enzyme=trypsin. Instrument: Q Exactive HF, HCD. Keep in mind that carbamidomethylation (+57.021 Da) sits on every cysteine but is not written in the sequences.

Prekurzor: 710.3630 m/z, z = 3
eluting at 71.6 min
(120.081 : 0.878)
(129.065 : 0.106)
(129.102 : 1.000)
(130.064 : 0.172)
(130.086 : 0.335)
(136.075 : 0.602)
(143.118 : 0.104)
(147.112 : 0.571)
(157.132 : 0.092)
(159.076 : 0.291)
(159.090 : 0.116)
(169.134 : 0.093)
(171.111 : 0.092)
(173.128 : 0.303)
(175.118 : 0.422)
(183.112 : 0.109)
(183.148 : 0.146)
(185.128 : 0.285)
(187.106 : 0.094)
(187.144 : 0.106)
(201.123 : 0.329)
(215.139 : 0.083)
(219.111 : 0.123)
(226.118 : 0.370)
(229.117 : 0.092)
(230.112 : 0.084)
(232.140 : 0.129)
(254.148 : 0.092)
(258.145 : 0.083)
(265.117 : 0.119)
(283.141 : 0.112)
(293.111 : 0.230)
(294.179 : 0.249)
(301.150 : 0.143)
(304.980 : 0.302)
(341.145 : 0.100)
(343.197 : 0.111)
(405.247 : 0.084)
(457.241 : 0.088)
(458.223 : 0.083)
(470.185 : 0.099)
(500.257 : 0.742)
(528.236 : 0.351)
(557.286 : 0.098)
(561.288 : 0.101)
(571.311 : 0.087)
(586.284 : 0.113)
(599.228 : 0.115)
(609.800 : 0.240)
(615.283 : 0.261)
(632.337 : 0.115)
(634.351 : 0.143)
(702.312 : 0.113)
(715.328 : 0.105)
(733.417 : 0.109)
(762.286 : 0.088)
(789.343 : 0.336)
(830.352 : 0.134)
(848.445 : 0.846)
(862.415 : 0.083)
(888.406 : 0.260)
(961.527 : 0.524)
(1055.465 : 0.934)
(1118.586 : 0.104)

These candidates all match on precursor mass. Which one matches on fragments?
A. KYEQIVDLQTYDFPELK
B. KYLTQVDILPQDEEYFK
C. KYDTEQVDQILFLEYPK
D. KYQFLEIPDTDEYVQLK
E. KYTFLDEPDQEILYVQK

B, which is KYLTQVDILPQDEEYFK. Counting the matched b and y ions gives 1 for A, 13 for B, 1 for C, 1 for D and 1 for E.

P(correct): 99%
What each peak is: 147.112 y1; 294.179 y2; 457.241 y3; 586.284 y4; 715.328 y5; 830.352 y6; 1055.465 y8; 528.236 y8++; 405.247 b3; 634.351 b5; 733.417 b6; 848.445 b7; 961.527 b8; 129.102 y1-H2O; 130.086 y1-NH3; 187.144 int. LT-CO; 201.123 int. DI-CO; 215.139 int. LT; 226.118 int. PQ; 229.117 int. DI; 230.112 int. TQ; 265.117 int. EY-CO; 293.111 int. EY; 341.145 int. PQD; 343.197 int. LTQ; 470.185 int. PQDE; 599.228 int. PQDEE; 762.286 int. PQDEEY; 120.081 imm(F); 136.075 imm(Y)